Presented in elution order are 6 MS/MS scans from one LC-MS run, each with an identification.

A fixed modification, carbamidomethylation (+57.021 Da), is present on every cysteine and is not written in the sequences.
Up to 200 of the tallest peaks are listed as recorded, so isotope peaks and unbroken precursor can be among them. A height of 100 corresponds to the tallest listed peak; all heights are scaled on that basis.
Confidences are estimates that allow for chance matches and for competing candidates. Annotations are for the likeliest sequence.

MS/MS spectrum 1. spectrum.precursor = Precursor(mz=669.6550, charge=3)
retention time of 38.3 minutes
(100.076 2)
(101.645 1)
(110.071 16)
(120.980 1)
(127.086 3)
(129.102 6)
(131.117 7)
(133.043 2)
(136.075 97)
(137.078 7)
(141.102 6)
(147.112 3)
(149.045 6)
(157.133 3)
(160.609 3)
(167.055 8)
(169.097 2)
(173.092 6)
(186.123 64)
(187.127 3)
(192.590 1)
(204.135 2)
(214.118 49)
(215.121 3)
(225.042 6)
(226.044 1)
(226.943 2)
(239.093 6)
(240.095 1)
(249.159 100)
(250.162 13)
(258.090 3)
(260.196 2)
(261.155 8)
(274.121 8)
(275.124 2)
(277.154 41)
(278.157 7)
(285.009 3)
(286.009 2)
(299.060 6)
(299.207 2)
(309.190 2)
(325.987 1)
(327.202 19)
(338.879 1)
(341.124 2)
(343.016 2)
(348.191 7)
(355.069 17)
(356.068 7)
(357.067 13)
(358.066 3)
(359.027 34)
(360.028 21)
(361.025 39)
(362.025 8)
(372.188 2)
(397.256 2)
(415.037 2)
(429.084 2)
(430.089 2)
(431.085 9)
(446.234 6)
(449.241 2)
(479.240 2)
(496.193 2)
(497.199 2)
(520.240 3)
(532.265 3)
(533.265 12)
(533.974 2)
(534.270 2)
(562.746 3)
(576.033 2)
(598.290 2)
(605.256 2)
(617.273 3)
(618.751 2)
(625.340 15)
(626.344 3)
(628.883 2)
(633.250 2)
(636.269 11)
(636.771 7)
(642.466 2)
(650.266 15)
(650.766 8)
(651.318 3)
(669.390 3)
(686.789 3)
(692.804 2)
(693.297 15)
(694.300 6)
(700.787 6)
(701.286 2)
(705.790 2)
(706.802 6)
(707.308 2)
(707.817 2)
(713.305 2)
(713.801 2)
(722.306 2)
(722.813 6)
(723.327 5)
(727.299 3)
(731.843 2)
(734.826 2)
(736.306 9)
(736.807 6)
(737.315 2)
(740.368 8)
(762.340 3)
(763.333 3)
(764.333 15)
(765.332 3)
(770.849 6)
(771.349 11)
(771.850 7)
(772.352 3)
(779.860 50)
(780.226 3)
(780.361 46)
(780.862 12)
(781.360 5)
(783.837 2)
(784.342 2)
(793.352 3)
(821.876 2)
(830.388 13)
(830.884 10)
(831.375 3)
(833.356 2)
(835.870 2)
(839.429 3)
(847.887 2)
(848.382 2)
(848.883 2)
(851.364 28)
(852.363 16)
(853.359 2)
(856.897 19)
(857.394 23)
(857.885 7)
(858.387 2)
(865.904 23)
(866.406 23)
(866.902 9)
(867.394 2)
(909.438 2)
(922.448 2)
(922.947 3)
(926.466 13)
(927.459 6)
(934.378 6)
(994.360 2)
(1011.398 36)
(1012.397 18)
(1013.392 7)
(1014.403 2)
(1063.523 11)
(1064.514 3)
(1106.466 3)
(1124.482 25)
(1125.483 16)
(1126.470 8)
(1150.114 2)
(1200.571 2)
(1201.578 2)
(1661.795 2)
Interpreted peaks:
147.112  y(1) +K
260.196  y(2) +I
397.256  y(3) +H
625.340  y(6) +GGN
740.368  y(7) +N[Deamidated]
839.429  y(8) +V
926.466  y(9) +S
1063.523  y(10) +H
532.265  y(10)++
1200.571  y(11) +H
651.318  y(12)++ +T
779.860  y(14)++ +PC
830.388  y(15)++ +T
865.904  y(16)++ +A
922.448  y(17)++ +L
277.154  b(2) +YL
348.191  b(3) +A
449.241  b(4) +T
129.102  y(1)-H2O
909.438  y(9)-NH3
722.813  y(13)-NH3++
770.849  y(14)-H2O++
771.349  y(14)-NH3++
821.876  y(15)-NH3++
856.897  y(16)-H2O++
857.394  y(16)-NH3++
249.159  a(2)
173.092  internal AT
258.090  internal PC
275.124  internal HH
496.193  internal PCTH
633.250  internal PCTHH
110.071  Imm-H
133.043  Imm-C(cam)
136.075  Imm-Y
137.078  Imm-Y M+1
250.162  a(2) M+1
278.157  b(2) M+1
626.344  y(6) M+1
771.850  y(14)-NH3++ M+1
772.352  y(14)-NH3++ M+2
780.361  y(14)++ M+1
780.862  y(14)++ M+2
781.360  y(14)++ M+3
830.884  y(15)++ M+1
866.406  y(16)++ M+1
866.902  y(16)++ M+2
922.947  y(17)++ M+1
1201.578  y(11) M+1
Best candidate: YLATPCTHHSVN[Deamidated]GGNHIK - confident
PTMs: deamidation on N12 | Monoisotopic mass: 2005.9428 Da | Organism: Homo sapiens

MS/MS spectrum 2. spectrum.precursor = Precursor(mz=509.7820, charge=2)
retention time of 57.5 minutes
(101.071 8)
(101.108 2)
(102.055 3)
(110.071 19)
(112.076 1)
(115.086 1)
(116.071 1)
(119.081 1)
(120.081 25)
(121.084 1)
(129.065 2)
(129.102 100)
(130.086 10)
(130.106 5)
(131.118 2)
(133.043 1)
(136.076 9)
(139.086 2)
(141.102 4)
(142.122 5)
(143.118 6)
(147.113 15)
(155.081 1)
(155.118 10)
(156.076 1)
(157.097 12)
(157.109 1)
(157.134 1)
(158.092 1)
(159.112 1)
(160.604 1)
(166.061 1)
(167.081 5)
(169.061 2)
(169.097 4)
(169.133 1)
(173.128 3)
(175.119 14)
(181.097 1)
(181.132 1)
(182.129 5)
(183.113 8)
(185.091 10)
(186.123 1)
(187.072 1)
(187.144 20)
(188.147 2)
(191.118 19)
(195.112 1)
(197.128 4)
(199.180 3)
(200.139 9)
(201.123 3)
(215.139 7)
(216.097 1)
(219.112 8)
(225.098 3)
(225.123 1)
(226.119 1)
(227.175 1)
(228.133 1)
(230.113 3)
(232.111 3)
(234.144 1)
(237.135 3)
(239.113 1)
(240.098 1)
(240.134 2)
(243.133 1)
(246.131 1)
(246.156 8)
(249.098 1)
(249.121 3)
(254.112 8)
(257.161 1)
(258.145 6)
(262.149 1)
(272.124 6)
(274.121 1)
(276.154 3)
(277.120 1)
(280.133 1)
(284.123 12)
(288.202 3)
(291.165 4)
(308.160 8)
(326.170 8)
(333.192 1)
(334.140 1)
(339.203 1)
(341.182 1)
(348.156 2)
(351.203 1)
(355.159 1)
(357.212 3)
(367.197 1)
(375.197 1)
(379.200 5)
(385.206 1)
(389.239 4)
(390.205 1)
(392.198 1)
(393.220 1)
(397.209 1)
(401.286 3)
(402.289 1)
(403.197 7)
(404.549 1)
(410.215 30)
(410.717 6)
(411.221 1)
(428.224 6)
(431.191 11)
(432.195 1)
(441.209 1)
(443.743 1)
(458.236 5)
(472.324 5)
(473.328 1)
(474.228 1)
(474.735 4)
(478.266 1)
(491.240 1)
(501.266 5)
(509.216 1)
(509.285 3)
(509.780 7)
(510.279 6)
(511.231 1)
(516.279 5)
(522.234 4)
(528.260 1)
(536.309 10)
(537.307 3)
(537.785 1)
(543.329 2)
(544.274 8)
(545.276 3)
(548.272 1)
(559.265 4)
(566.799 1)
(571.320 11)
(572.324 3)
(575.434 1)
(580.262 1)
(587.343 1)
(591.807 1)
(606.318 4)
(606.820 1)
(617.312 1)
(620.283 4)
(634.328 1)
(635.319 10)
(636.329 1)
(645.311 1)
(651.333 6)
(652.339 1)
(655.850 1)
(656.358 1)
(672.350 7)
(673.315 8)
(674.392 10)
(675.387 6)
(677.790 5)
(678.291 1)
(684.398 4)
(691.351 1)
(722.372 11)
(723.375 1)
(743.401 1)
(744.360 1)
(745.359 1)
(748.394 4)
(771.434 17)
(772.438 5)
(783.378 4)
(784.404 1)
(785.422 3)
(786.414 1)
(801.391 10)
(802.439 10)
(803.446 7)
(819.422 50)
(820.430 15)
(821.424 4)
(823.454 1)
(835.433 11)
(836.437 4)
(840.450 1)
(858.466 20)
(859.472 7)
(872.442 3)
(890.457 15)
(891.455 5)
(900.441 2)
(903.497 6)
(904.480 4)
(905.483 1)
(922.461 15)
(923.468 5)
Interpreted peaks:
147.113  y(1) +K
276.154  y(2) +E
389.239  y(3) +L
536.309  y(4) +F
651.333  y(5) +D
326.170  y(5)++
722.372  y(6) +A
819.422  y(7) +P
410.215  y(7)++
890.457  y(8) +A
200.139  b(2) +KA
743.401  b(7)
872.442  b(8) +E
129.102  y(1)-H2O
130.086  y(1)-NH3
258.145  y(2)-H2O
182.129  b(2)-H2O
183.113  b(2)-NH3
351.203  b(4)-NH3
101.108  a(1)
501.266  parent-NH3++
509.780  parent++
240.134  internal APA
284.123  internal PAD
334.140  internal ADF
355.159  internal APAD
431.191  internal PADF
544.274  internal PADFL
673.315  internal PADFLE
102.055  Imm-E
120.081  Imm-F
121.084  Imm-F M+1
130.106  y(1)-H2O M+1
410.717  y(7)++ M+1
411.221  y(7)++ M+2
432.195  internal PADF M+1
510.279  parent++ M+1
537.307  y(4) M+1
545.276  internal PADFL M+1
652.339  y(5) M+1
723.375  y(6) M+1
820.430  y(7) M+1
891.455  y(8) M+1
Best candidate: KAPADFLEK - confident
PTMs: none | Monoisotopic mass: 1017.5495 Da | Organism: Homo sapiens

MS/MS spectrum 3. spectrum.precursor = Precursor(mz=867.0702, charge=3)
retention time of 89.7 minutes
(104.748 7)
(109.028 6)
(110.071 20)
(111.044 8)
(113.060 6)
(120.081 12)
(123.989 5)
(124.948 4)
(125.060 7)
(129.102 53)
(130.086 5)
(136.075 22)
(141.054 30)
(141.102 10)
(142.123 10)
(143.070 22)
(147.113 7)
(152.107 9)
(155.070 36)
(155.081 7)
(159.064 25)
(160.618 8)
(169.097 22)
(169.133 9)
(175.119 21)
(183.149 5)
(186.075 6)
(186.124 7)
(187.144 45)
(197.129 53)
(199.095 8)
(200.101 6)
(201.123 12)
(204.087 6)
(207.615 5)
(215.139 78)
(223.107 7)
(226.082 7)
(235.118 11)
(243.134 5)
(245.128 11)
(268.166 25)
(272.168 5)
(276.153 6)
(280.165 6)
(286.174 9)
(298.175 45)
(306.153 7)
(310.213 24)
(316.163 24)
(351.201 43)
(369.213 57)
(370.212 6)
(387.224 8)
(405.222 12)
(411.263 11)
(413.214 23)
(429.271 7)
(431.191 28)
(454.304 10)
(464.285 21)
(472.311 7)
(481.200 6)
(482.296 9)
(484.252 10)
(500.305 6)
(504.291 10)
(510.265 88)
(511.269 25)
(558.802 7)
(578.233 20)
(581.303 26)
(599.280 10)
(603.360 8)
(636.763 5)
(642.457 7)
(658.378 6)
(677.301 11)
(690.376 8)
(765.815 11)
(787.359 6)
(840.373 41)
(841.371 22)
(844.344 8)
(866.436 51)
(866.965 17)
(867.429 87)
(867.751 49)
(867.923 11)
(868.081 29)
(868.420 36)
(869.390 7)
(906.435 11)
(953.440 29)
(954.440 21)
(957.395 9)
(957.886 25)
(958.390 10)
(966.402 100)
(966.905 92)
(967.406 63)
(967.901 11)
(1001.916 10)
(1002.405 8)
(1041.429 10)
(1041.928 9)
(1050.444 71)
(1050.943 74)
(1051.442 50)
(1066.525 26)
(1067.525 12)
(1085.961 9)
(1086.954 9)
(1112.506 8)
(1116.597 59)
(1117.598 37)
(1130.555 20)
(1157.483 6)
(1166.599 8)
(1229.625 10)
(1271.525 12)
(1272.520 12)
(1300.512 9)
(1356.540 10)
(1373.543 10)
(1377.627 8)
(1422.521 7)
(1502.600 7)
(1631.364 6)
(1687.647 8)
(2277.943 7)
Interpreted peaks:
147.113  y(1) +K
276.153  y(2) +E
413.214  y(3) +H
510.265  y(4) +P
581.303  y(5) +A
869.390  y(7) +CQ
1157.483  y(9) +CQ
1271.525  y(10) +N
844.344  y(14)++
966.402  y(16)++ +PF
1001.916  y(17)++ +A
1050.444  y(18)++ +P
1085.961  y(19)++ +A
215.139  b(2) +LT
429.271  b(4) +LT
500.305  b(5) +A
129.102  y(1)-H2O
130.086  y(1)-NH3
957.395  y(16)-H2O++
957.886  y(16)-NH3++
1041.429  y(18)-H2O++
197.129  b(2)-H2O
310.213  b(3)-H2O
411.263  b(4)-H2O
482.296  b(5)-H2O
187.144  a(2)
472.311  a(5)
268.166  internal LTA-H2O
286.174  internal LTA
306.153  internal APH
316.163  internal APF
387.224  internal TLTA
431.191  internal PFAD
484.252  internal PAPFA
599.280  internal PAPFAD
110.071  Imm-H
120.081  Imm-F
511.269  y(4) M+1
958.390  y(16)-NH3++ M+1
966.905  y(16)++ M+1
967.406  y(16)++ M+2
967.901  y(16)++ M+3
1041.928  y(18)-H2O++ M+1
1050.943  y(18)++ M+1
1051.442  y(18)++ M+2
1272.520  y(10) M+1
Best candidate: LTLTAPAPFADETNCQCQAPHEK - confident
PTMs: only the fixed ones | Monoisotopic mass: 2598.1843 Da | Organism: Homo sapiens

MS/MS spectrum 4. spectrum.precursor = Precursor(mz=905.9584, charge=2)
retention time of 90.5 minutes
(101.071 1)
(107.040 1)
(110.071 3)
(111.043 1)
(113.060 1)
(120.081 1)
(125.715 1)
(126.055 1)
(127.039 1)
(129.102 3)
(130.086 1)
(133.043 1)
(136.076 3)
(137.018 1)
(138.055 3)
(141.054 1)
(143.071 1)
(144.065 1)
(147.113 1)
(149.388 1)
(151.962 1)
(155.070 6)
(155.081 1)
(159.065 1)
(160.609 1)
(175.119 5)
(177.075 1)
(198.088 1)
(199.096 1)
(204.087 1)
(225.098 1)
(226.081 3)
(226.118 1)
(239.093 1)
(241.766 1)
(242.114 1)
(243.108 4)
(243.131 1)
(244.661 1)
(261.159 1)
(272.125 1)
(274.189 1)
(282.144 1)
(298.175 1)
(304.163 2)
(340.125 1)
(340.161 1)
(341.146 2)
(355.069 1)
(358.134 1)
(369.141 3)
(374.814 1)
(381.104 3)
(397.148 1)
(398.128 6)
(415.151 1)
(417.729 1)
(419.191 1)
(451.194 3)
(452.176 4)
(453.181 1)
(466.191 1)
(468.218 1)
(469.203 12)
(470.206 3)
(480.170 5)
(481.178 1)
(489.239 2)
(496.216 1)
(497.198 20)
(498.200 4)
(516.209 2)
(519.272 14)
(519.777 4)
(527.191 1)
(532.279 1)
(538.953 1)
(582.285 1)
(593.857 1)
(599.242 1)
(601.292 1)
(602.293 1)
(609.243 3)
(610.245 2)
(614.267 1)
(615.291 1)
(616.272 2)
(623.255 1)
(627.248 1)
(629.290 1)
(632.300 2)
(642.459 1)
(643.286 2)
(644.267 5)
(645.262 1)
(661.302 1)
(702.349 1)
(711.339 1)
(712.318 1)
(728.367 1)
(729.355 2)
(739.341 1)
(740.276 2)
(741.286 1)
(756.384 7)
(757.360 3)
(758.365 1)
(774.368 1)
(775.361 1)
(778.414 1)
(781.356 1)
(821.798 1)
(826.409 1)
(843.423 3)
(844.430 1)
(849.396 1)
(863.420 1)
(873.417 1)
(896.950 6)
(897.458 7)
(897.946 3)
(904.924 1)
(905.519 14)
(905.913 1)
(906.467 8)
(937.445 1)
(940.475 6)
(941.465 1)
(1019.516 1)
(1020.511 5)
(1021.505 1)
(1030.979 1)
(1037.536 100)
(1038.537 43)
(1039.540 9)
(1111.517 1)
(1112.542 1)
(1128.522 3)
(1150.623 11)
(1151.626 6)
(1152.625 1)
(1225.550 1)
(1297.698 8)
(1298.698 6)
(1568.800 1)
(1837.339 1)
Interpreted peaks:
175.119  y(1) +R
304.163  y(2) +E
489.239  y(4) +AN
756.384  y(7) +PAV
843.423  y(8) +S
940.475  y(9) +P
1037.536  y(10) +P
519.272  y(10)++
1150.623  y(11) +L
1297.698  y(12) +F
1568.800  y(15) +N[Deamidated]GV
243.108  b(2) +QN
358.134  b(3) +N[Deamidated]
415.151  b(4) +G
661.302  b(6) +VF
774.368  b(7) +L
826.409  y(8)-NH3
1019.516  y(10)-H2O
1020.511  y(10)-NH3
225.098  b(2)-H2O
226.081  b(2)-NH3
340.125  b(3)-H2O
397.148  b(4)-H2O
398.128  b(4)-NH3
496.216  b(5)-H2O
497.198  b(5)-NH3
643.286  b(6)-H2O
644.267  b(6)-NH3
757.360  b(7)-NH3
101.071  a(1)
896.950  parent-H2O++
261.159  internal FL
272.125  internal N[Deamidated]GV
282.144  internal PPS
419.191  internal N[Deamidated]GVF
582.285  internal PAVANE
120.081  Imm-F
498.200  b(5)-NH3 M+1
519.777  y(10)++ M+1
758.365  b(7)-NH3 M+1
844.430  y(8) M+1
897.458  parent-H2O++ M+1
1021.505  y(10)-NH3 M+1
1038.537  y(10) M+1
1039.540  y(10) M+2
1151.626  y(11) M+1
1152.625  y(11) M+2
1298.698  y(12) M+1
Best candidate: QNN[Deamidated]GVFLPPSPAVANER - confident
PTMs: deamidation on N3 | Monoisotopic mass: 1809.9010 Da | Organism: Homo sapiens

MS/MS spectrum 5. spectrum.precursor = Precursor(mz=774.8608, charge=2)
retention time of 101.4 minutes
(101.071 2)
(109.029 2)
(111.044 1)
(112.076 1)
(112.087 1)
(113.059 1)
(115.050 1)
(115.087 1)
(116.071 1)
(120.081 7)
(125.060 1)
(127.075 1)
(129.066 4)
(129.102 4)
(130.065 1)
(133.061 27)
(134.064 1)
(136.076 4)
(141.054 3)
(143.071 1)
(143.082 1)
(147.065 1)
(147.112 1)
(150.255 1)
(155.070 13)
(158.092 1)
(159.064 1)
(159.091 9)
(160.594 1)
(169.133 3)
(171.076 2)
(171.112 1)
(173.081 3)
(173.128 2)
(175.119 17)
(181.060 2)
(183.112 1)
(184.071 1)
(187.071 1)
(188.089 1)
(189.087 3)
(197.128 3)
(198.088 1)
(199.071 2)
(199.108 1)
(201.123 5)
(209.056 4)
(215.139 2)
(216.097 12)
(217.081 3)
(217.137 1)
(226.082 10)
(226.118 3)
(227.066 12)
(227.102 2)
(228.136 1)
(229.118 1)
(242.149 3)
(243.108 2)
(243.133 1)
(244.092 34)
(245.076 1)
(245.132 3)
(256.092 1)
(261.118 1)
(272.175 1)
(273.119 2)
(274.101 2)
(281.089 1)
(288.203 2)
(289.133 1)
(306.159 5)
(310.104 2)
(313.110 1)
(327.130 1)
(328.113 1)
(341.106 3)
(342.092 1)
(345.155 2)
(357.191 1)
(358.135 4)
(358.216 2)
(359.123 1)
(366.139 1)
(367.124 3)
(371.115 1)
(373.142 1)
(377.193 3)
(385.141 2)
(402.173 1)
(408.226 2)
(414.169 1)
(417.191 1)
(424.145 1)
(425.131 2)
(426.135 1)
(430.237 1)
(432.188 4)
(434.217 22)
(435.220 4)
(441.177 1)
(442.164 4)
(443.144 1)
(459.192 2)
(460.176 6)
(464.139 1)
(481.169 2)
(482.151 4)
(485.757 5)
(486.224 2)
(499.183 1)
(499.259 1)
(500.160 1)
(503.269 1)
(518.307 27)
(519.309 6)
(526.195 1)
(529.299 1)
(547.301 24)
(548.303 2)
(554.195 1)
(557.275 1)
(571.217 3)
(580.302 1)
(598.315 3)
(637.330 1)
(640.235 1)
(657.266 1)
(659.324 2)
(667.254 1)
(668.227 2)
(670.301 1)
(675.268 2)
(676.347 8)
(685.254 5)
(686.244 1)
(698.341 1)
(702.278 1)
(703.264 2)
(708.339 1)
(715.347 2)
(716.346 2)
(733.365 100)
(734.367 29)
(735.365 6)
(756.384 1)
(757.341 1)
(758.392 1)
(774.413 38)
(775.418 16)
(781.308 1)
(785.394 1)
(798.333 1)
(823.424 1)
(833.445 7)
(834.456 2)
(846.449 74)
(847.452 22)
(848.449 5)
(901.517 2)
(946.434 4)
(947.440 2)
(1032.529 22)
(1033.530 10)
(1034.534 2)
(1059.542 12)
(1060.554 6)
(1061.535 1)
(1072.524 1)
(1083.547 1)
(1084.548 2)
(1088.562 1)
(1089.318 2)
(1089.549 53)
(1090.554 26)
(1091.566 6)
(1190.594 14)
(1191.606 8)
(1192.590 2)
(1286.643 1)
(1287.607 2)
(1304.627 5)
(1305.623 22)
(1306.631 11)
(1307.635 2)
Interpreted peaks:
175.119  y(1) +R
306.159  y(2) +M
377.193  y(3) +A
434.217  y(4) +G
547.301  y(5) +L
676.347  y(6) +E
733.365  y(7) +G
846.449  y(8) +I
1032.529  y(9) +W
1089.549  y(10) +G
1190.594  y(11) +T
1305.623  y(12) +N[Deamidated]
244.092  b(2) +DQ
359.123  b(3) +N[Deamidated]
703.264  b(6) +TGW
158.092  y(1)-NH3
289.133  y(2)-NH3
417.191  y(4)-NH3
715.347  y(7)-H2O
1072.524  y(10)-NH3
1287.607  y(12)-H2O
708.339  y(13)-H2O++
226.082  b(2)-H2O
227.066  b(2)-NH3
341.106  b(3)-H2O
342.092  b(3)-NH3
443.144  b(4)-NH3
500.160  b(5)-NH3
685.254  b(6)-H2O
686.244  b(6)-NH3
798.333  b(7)-H2O
216.097  a(2)
675.268  a(6)
129.066  internal GA
171.112  internal IG
187.071  internal GE
189.087  internal N[Deamidated]T-CO
199.071  internal N[Deamidated]T-H2O
215.139  internal EL-CO
217.081  internal N[Deamidated]T
242.149  internal LGA
243.133  internal EL
256.092  internal N[Deamidated]TG-H2O
274.101  internal N[Deamidated]TG
345.155  internal TGW
357.191  internal GWI
101.071  Imm-Q
112.087  Imm-R-NH3
159.091  Imm-W
435.220  y(4) M+1
548.303  y(5) M+1
716.346  y(7)-H2O M+1
734.367  y(7) M+1
735.365  y(7) M+2
847.452  y(8) M+1
848.449  y(8) M+2
1033.530  y(9) M+1
1034.534  y(9) M+2
1090.554  y(10) M+1
1091.566  y(10) M+2
1191.606  y(11) M+1
1306.631  y(12) M+1
1307.635  y(12) M+2
Best candidate: DQN[Deamidated]TGWIGELGAMR - confident
PTMs: deamidation on N3 | Monoisotopic mass: 1547.7038 Da | Organism: Homo sapiens

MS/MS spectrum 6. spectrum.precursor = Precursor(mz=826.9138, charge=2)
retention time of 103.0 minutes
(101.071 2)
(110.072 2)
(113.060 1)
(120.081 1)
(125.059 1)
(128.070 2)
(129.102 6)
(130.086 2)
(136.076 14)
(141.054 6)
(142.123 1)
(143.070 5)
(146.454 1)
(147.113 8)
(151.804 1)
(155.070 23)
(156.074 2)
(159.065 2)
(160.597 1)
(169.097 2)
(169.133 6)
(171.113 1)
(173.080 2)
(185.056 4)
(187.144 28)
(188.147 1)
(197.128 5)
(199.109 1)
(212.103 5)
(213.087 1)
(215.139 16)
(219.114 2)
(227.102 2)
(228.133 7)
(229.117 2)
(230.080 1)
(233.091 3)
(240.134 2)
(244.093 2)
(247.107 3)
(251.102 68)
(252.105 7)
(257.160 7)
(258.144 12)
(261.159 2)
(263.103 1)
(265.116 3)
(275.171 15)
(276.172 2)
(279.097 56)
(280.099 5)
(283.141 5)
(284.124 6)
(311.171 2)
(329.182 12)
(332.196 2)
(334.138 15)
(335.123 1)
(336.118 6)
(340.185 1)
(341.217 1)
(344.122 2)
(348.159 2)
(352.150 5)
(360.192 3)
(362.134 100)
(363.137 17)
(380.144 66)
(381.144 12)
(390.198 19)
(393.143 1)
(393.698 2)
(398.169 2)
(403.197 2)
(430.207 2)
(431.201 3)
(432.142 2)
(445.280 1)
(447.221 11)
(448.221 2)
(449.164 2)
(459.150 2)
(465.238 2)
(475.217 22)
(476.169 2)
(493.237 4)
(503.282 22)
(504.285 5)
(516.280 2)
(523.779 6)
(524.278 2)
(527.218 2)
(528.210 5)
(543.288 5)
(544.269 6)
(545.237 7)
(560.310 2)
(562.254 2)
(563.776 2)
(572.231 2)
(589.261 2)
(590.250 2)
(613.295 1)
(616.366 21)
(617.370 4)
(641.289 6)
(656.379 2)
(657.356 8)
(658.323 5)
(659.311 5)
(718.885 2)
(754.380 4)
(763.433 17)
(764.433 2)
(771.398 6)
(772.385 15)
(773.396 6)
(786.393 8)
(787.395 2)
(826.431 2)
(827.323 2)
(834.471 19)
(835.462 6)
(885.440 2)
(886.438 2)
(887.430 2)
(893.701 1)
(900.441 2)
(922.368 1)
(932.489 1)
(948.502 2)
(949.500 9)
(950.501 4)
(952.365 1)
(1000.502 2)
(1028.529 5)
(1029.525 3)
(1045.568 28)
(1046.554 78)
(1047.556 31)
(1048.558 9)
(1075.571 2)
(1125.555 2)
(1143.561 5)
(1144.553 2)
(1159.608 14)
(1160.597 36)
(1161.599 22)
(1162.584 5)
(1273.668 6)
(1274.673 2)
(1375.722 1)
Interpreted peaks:
147.113  y(1) +K
275.171  y(2) +Q
390.198  y(3) +D
503.282  y(4) +L
616.366  y(5) +L
763.433  y(6) +F
834.471  y(7) +A
949.500  y(8) +N[Deamidated]
1046.554  y(9) +P
523.779  y(9)++
1160.597  y(10) +N
1273.668  y(11) +I
279.097  b(2) +DY
380.144  b(3) +T
129.102  y(1)-H2O
130.086  y(1)-NH3
257.160  y(2)-H2O
258.144  y(2)-NH3
1143.561  y(10)-NH3
362.134  b(3)-H2O
475.217  b(4)-H2O
589.261  b(5)-H2O
590.250  b(5)-NH3
251.102  a(2)
352.150  a(3)
187.144  internal TI-CO
197.128  internal TI-H2O
212.103  internal NP
213.087  internal PN[Deamidated]
215.139  internal TI
219.114  internal AF
228.133  internal IN
229.117  internal LD
244.093  internal DQ
247.107  internal YT-H2O
261.159  internal FL
265.116  internal YT
284.124  internal PN[Deamidated]A
311.171  internal TIN-H2O
329.182  internal TIN
332.196  internal AFL
334.138  internal N[Deamidated]AF
398.169  internal NPN[Deamidated]A
445.280  internal AFLL
447.221  internal N[Deamidated]AFL
657.356  internal PN[Deamidated]AFLL
101.071  Imm-Q
120.081  Imm-F
136.076  Imm-Y
188.147  internal TI-CO M+1
252.105  a(2) M+1
276.172  y(2) M+1
280.099  b(2) M+1
363.137  b(3)-H2O M+1
381.144  b(3) M+1
448.221  internal N[Deamidated]AFL M+1
504.285  y(4) M+1
524.278  y(9)++ M+1
617.370  y(5) M+1
764.433  y(6) M+1
950.501  y(8) M+1
1047.556  y(9) M+1
1048.558  y(9) M+2
1161.599  y(10) M+1
1274.673  y(11) M+1
Best candidate: DYTINPN[Deamidated]AFLLDQK - confident
PTMs: deamidation on N7 | Monoisotopic mass: 1651.8094 Da | Organism: Homo sapiens

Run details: The sample analysed here came from Homo sapiens. The sample: material: ejaculated spermatozoa. Proteins were proteolysed with trypsin. The fragments were produced by HCD.